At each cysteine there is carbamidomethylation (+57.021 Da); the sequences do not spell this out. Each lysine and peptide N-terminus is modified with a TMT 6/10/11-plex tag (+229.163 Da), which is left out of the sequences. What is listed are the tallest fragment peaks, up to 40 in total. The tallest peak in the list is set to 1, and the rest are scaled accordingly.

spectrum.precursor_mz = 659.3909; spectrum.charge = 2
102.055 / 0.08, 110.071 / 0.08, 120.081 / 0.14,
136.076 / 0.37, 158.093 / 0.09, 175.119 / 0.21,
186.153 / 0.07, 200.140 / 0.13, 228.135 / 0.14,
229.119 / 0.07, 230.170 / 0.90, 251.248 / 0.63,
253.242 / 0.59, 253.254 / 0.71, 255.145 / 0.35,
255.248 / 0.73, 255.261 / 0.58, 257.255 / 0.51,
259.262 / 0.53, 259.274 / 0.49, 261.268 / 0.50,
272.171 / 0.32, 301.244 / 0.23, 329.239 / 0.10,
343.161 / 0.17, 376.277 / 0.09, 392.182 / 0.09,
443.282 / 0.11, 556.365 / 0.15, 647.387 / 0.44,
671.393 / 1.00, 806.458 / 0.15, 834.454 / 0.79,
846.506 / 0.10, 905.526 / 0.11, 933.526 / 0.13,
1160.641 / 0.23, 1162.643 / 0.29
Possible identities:
  VNLDYVIPR (prob. 99%)
Molecular formula: C58[13C]4H101N14[15N]O16
Theoretical neutral mass: 1316.7655 Da
Matched intensity: 46%
Cleavages seen: 8 of 8
Explained peaks:
136.076  imm. Y
158.093  y1-NH3
175.119  y1
230.170  cleaved tag
255.145  y2-NH3
272.171  y2
301.244  a1
329.239  b1
343.161  int NLD
392.182  int LDY
443.282  b2
556.365  b3
647.387  y5
671.393  b4
806.458  a5
834.454  b5
905.526  a6
933.526  b6

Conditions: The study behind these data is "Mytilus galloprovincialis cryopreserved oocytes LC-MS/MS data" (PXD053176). Source species: Mytilus galloprovincialis. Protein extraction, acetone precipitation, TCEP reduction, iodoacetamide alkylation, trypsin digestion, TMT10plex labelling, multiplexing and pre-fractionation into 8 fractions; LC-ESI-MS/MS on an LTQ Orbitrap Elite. Sample details: material: oocytes; multiplexed conditions: seawater control, DMSO 1.5 M, ethylene glycol 1.5 M, each cryoprotectant with flash freezing or monitored slow freezing; fraction: 4. Protease used: trypsin. Recorded on LTQ Orbitrap Elite.